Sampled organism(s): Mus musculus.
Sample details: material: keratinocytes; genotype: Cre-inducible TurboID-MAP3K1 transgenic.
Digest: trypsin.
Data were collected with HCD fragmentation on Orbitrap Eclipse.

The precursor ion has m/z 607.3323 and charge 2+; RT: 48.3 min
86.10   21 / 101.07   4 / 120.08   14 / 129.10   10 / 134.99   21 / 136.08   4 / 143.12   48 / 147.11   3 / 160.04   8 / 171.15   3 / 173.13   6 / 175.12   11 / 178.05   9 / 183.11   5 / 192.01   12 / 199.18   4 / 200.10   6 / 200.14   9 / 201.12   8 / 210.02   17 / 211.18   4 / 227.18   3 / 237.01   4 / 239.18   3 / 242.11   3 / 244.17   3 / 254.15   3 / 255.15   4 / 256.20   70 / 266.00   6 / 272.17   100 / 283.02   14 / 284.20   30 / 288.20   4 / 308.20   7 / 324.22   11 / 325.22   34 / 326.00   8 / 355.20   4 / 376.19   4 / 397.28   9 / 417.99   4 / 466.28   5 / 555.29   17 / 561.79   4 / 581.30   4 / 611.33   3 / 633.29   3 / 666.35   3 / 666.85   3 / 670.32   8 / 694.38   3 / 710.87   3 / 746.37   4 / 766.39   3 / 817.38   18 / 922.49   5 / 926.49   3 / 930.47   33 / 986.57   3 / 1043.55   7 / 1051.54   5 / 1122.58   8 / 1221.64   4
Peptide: (cam)-LLLFDAPDPR 85%
Mods: carbamidomethylation on the N-terminus | Formula: C56H88N14O16 | Bond coverage: 7 of 9 | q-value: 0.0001 | Protein: Serine/threonine-protein kinase MRCK gamma (Cdc42bpg, Q80UW5) | Neutral mass: 1212.650 Da | Order taken from the database: A6-D8
Fragment assignments: {"272.17": "y2", "256.20": "a2", "143.12": "a1", "930.47": "y8", "284.20": "b2", "86.10": "immonium L/I", "817.38": "y7", "555.29": "y5", "120.08": "immonium F", "175.12": "y1", "397.28": "b3", "670.32": "y6", "1043.55": "y9", "199.18": "internal LL-CO", "376.19": "internal LFD", "255.15": "y2-NH3", "227.18": "internal LL"}